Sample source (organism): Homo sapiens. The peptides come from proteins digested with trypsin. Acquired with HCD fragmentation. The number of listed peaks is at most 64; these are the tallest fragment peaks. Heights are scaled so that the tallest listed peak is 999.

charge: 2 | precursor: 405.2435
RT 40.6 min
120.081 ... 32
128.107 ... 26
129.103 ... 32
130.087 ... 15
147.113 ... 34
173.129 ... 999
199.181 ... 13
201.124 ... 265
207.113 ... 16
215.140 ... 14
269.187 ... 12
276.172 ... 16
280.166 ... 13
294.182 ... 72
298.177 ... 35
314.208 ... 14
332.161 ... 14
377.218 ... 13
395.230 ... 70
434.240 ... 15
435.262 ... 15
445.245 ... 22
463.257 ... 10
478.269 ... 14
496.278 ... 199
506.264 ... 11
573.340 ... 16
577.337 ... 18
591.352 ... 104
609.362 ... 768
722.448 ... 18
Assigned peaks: y1 (147.113), y2 (294.182), y3 (395.230), y4 (496.278), y5 (609.362), y6 (722.448), b2 (201.124), b3 (314.208), y1-H2O (129.103), y1-NH3 (130.087), y2-H2O (276.172), y3-H2O (377.218), y4-H2O (478.269), y5-H2O (591.352), a2 (173.129), int(LT) (215.140), int(LTTF) (463.257), imm. F (120.081)
Best candidate: SLLTTFK
Chance of being right: 99%
Precursor error: +3.7 ppm
Explained intensity: 92%
Cleavages seen: 6 of 6
Source protein: Terminal uridylyltransferase 7 (TUT7, Q5VYS8)